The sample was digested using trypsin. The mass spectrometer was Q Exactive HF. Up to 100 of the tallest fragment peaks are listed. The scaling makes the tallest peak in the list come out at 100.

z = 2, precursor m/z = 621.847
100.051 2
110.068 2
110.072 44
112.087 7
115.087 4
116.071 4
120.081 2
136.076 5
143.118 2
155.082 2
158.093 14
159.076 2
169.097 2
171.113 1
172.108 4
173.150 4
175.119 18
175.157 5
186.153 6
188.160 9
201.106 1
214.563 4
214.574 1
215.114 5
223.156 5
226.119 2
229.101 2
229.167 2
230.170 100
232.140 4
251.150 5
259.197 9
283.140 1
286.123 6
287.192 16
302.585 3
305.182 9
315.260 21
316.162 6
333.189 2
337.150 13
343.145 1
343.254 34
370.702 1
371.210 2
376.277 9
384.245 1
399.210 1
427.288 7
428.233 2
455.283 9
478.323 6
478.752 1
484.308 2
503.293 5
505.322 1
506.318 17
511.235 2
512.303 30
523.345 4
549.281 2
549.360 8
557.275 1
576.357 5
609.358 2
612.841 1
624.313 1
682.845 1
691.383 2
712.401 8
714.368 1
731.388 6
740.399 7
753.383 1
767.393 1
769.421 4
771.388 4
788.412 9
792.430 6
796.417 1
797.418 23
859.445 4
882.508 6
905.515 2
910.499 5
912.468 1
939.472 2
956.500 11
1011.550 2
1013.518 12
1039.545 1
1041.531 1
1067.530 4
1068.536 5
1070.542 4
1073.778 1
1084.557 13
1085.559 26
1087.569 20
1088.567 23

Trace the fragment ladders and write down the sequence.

The neutral mass of the precursor (m/z 621.847, 2+) is 1241.679 Da.

y series (read from the C-terminus; start 19.018, water plus a proton):
y1 175.119: +156.101 = R
y2 232.140: +57.021 = G
y3 333.189: +101.049 = T
y5 503.293: +170.104 = possibly A + V, or G + L/I (order not shown)
y7 731.388: +228.095 = possibly D + L/I, or E + V, or M + P, or N + N (order not shown)
y8 788.412: +57.024 = G
y9 859.445: +71.033 = A
y10 956.500: +97.055 = P
Interval from the last y ion to the full peptide (MH+): 286.19 = G with the terminal +229.16

The b ladder begins at 1.007 (a proton) and is read from the N-terminus:
b1 287.192: +286.185 = G with the terminal +229.16
b2 384.245: +97.053 = P
b3 455.283: +71.038 = A
b4 512.303: +57.020 = G
b5 609.358: +97.055 = P
b6 740.399: +131.041 = M
b7 797.418: +57.019 = G
b8 910.499: +113.081 = L/I
b9 1011.550: +101.051 = T
Subtract the last b ion from the whole peptide (MH+, less water): 213.13 = possibly G + R, or N + V (order not shown)

matched_peptide = (tmt)-GPAGPMGLTGR; calculated_mass = 1241.675 Da. These steps cannot tell L from I.

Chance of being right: 99%
Marked peaks:
* 230.170 = tag ion
* 512.303 = b4
* 797.418 = b7
* 175.119 = y1
* 287.192 = b1
* 158.093 = y1-NH3
* 956.500 = y10
* 259.197 = a1
* 455.283 = b3
* 788.412 = y8
* 712.401 = a6
* 740.399 = b6
* 112.087 = imm(R-NH3)
* 427.288 = a3
* 731.388 = y7
* 882.508 = a8
* 316.162 = y3-NH3
* 286.123 = int. GPM
* 503.293 = y5
* 215.114 = y2-NH3
* 910.499 = b8
* 859.445 = y9
* 771.388 = y8-NH3
* 232.140 = y2
* 769.421 = a7
* 333.189 = y3
* 484.308 = a4
* 226.119 = int. PAG
* 939.472 = y10-NH3
* 511.235 = int. PAGPMG
* 609.358 = b5
* 1011.550 = b9
* 714.368 = y7-NH3
* 384.245 = b2
* 478.752 = y10++
* 612.841 = p-H2O++
* 399.210 = int. PMGL
* 343.145 = int. GPMG
* 557.275 = int. PMGLTG